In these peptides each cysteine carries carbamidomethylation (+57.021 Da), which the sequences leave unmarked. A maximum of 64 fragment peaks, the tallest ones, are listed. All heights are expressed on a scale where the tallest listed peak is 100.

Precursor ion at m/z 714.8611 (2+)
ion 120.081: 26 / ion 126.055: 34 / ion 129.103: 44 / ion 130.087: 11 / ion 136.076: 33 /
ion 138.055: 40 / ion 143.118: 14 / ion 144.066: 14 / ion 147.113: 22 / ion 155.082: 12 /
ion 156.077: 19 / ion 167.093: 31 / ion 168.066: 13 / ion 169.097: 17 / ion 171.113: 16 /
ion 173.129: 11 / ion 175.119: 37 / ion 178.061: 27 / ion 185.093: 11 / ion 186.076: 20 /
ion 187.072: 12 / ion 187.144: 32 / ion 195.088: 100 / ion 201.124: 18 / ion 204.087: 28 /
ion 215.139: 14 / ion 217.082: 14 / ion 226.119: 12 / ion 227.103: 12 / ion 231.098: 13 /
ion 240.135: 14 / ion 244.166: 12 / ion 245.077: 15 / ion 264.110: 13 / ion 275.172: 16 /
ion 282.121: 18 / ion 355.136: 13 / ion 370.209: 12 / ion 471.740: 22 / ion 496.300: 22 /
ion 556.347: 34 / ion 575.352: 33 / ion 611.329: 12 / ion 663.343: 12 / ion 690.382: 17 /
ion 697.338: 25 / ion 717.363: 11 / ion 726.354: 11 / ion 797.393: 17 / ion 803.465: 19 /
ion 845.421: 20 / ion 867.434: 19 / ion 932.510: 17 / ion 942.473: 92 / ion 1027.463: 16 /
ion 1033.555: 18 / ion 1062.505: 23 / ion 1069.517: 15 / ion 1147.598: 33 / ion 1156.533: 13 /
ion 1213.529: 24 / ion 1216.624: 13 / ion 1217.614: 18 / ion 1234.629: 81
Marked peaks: 175.12: y1 | 575.35: y5 | 690.38: y6 | 803.47: y7 | 932.51: y8 | 1033.56: y9 | 1147.60: y10 | 1234.63: y11 | 195.09: b2 | 282.12: b3 | 1216.62: y11-H2O | 1217.61: y11-NH3 | 264.11: b3-H2O | 167.09: a2
Suggested sequence: GHSNTEIDVTSLR
Confidence in the match: confident
Next best: n/a
Modified residues: none
Share of listed intensity explained: 31%
Bonds covered: 8 of 12
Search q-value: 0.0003
Observed mass: 1427.708 Da
Specificity: one end was not made by the enzyme
Residues whose order the peaks leave open: G1-H2, V9-L12

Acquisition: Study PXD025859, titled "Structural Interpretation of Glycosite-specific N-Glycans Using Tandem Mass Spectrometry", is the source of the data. The sample: organism: Mus musculus; material: brain; treatment: sialidase. Cleavage enzyme: trypsin. MS/MS on Orbitrap Fusion Lumos, fragmentation by HCD.